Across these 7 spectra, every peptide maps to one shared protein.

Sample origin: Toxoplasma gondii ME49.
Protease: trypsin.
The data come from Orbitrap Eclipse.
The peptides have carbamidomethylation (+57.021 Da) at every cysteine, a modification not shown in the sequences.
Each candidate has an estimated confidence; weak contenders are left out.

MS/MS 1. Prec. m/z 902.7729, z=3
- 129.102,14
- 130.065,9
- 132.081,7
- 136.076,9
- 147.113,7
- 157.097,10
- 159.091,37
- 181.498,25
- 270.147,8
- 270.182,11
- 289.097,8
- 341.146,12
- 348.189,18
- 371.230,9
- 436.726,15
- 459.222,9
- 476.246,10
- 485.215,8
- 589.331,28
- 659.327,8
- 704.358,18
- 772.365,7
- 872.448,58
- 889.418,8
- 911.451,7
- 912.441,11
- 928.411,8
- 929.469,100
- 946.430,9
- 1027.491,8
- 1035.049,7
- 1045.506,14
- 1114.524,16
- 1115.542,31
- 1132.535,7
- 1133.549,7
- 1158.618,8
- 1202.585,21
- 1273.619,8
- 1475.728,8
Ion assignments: 147.113 -> y1 +K, 348.189 -> y3 +NS, 476.246 -> y4 +Q, 589.331 -> y5 +L, 704.358 -> y6 +D, 872.448 -> y8 +PA, 436.726 -> y8(2+), 929.469 -> y9 +G, 1115.542 -> y10 +W, 1202.585 -> y11 +S, 1273.619 -> y12 +A, 1475.728 -> y14 +TT, 157.097 -> b2 +GV, 270.182 -> b3 +L, 371.230 -> b4 +T, 659.327 -> b7 +CGA, 946.430 -> b10 +SEA, 1045.506 -> b11 +V, 1132.535 -> b12 +S, 459.222 -> y4-17, 911.451 -> y9-18, 912.441 -> y9-17, 928.411 -> b10-18, 1027.491 -> b11-18, 1114.524 -> b12-18, 129.102 -> a2, 289.097 -> internal-CGA, 341.146 -> internal-GPAD, 159.091 -> Imm-W
Best match: GVLTCGASEAVSVTTASWGPADLQNSK
Confidence: very strong, 99%

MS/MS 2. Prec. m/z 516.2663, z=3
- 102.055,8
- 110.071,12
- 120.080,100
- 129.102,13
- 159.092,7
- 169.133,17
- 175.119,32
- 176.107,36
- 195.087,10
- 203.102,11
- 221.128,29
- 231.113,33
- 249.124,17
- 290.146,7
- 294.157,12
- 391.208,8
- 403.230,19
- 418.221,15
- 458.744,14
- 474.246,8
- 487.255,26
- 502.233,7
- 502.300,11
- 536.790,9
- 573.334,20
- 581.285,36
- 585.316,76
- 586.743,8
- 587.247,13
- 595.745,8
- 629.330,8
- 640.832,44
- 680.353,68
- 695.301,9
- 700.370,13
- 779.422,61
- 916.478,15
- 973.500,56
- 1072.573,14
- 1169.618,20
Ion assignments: 175.119 -> y1 +R, 418.221 -> y3 +GW, 581.285 -> y4 +Y, 680.353 -> y5 +V, 779.422 -> y6 +V, 916.478 -> y7 +H, 458.744 -> y7(2+), 973.500 -> y8 +G, 487.255 -> y8(2+), 1072.573 -> y9 +V, 536.790 -> y9(2+), 1169.618 -> y10 +P, 585.316 -> y10(2+), 249.124 -> b2 +FT, 640.832 -> y11-18(2+), 231.113 -> b2-18, 221.128 -> a2, 195.087 -> internal-GH, 294.157 -> internal-VGH, 391.208 -> internal-PVGH, 102.055 -> Imm-E, 110.071 -> Imm-H, 120.080 -> Imm-F, 159.092 -> Imm-W
Best match: FTEPVGHVVYGWR
Confidence: very strong, 99%

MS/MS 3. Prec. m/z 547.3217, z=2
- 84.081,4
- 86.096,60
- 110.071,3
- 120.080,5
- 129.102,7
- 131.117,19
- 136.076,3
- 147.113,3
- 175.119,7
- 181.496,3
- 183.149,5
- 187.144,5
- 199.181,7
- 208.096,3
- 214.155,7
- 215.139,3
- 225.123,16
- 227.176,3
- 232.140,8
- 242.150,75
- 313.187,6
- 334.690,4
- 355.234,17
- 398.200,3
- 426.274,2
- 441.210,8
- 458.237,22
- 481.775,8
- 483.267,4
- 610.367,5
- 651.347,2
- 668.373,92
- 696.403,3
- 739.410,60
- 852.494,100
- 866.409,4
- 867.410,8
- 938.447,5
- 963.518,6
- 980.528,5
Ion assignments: 175.119 -> y1 +R, 232.140 -> y2 +G, 458.237 -> y4 +PE, 668.373 -> y6 +PI, 334.690 -> y6(2+), 739.410 -> y7 +A, 852.494 -> y8 +I, 242.150 -> b2 +IQ, 355.234 -> b3 +I, 426.274 -> b4 +A, 441.210 -> y4-17, 651.347 -> y6-17, 963.518 -> y9-17, 481.775 -> y9-18(2+), 225.123 -> b2-17, 214.155 -> a2, 313.187 -> internal-QIA, 86.096 -> Imm-L/I
Best match: IQIAPIPEGR
Confidence: very strong, 99%

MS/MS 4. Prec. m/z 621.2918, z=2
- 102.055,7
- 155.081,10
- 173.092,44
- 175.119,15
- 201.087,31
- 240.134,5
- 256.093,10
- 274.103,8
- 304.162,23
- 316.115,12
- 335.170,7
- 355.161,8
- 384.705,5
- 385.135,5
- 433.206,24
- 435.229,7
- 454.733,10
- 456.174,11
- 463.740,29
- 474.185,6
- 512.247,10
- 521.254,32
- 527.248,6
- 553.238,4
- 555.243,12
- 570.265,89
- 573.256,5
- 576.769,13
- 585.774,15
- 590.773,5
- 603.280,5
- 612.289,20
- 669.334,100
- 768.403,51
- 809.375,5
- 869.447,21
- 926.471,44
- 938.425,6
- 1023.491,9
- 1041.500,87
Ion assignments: 175.119 -> y1 +R, 304.162 -> y2 +E, 433.206 -> y3 +E, 570.265 -> y4 +H, 669.334 -> y5 +V, 335.170 -> y5(2+), 768.403 -> y6 +V, 384.705 -> y6(2+), 869.447 -> y7 +T, 435.229 -> y7(2+), 926.471 -> y8 +G, 463.740 -> y8(2+), 1041.500 -> y9 +D, 521.254 -> y9(2+), 585.774 -> y10(2+) +E, 201.087 -> b2 +AE, 316.115 -> b3 +D, 474.185 -> b5 +GT, 573.256 -> b6 +V, 809.375 -> b8 +VH, 938.425 -> b9 +E, 553.238 -> y4-17, 454.733 -> y8-18(2+), 1023.491 -> y9-18, 512.247 -> y9-18(2+), 576.769 -> y10-18(2+), 456.174 -> b5-18, 555.243 -> b6-18, 173.092 -> a2, 612.289 -> prec-18(2+), 256.093 -> internal-DGT-18, 274.103 -> internal-DGT, 102.055 -> Imm-E
Best match: AEDGTVVHEER
Confidence: very strong, 99%

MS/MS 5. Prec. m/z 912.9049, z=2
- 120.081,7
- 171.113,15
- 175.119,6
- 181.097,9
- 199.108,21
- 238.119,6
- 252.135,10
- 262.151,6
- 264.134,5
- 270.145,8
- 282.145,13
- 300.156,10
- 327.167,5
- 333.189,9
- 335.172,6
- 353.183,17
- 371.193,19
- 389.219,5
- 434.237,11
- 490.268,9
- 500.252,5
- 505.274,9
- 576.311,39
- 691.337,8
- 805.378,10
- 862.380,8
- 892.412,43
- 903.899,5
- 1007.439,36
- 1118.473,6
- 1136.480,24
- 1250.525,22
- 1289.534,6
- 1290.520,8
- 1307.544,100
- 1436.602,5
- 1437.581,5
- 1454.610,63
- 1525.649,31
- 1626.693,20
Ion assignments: 175.119 -> y1 +R, 262.151 -> y2 +S, 333.189 -> y3 +A, 434.237 -> y4 +T, 505.274 -> y5 +A, 576.311 -> y6 +A, 691.337 -> y7 +D, 805.378 -> y8 +N, 892.412 -> y9 +S, 1007.439 -> y10 +D, 1136.480 -> y11 +E, 1250.525 -> y12 +N, 1307.544 -> y13 +G, 1454.610 -> y14 +F, 1525.649 -> y15 +A, 1626.693 -> y16 +T, 862.380 -> y17(2+) +P, 199.108 -> b2 +TP, 300.156 -> b3 +T, 371.193 -> b4 +A, 1118.473 -> y11-18, 1289.534 -> y13-18, 1290.520 -> y13-17, 1436.602 -> y14-18, 1437.581 -> y14-17, 181.097 -> b2-18, 282.145 -> b3-18, 353.183 -> b4-18, 500.252 -> b5-18, 171.113 -> a2, 903.899 -> prec-18(2+), 252.135 -> internal-PTA-18, 270.145 -> internal-PTA, 120.081 -> Imm-F
Best match: TPTAFGNEDSNDAATASR
Confidence: very strong, 99%

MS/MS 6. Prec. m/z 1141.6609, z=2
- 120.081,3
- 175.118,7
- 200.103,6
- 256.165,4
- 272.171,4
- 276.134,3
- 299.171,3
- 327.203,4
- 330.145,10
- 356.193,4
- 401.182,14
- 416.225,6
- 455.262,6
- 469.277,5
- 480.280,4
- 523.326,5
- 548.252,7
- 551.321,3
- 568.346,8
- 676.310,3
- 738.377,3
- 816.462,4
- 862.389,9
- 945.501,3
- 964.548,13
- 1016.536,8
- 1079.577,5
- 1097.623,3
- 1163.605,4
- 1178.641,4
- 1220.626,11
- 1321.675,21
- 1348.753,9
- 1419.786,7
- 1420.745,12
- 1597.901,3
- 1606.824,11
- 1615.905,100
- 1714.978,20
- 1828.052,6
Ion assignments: 175.118 -> y1 +R, 738.377 -> y6, 964.548 -> y8 +LI, 1079.577 -> y9 +D, 1178.641 -> y10 +V, 1348.753 -> y12 +GL, 1419.786 -> y13 +A, 1615.905 -> y15 +PV, 1714.978 -> y16 +V, 1828.052 -> y17 +I, 256.165 -> b3 +VGV, 327.203 -> b4 +A, 455.262 -> b5 +Q, 568.346 -> b6 +I, 1597.901 -> y15-18, 551.321 -> b6-17, 200.103 -> internal-AQ, 299.171 -> internal-VAQ, 356.193 -> internal-GVAQ, 120.081 -> Imm-F
Best match: VGVAQIVPVAGLVDLISTVFER
Confidence: very strong, 99%

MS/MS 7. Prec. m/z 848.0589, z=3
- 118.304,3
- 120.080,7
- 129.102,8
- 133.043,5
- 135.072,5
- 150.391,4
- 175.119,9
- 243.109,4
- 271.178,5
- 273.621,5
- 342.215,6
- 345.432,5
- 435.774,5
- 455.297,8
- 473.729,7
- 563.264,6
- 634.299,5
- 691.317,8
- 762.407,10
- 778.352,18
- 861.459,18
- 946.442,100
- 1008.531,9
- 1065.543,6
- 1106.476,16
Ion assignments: 175.119 -> y1 +R, 563.264 -> y4 +CVE, 634.299 -> y5 +A, 691.317 -> y6 +G, 778.352 -> y7 +S, 946.442 -> y9 +PA, 473.729 -> y9(2+), 1106.476 -> y10 +C, 271.178 -> b3 +KAA, 342.215 -> b4 +A, 455.297 -> b5 +L, 762.407 -> b7 +CF, 861.459 -> b8 +V, 1008.531 -> b9 +F, 1065.543 -> b10 +G, 273.621 -> y4-17(2+), 243.109 -> internal-NQ, 120.080 -> Imm-F, 133.043 -> Imm-C(cam)
Best match: KAAALCFVFGENQCPASGACVER
Confidence: very strong, 99%

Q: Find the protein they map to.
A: Cysteine repeat modular protein B (TGRH88_015880, A0A7J6KC99).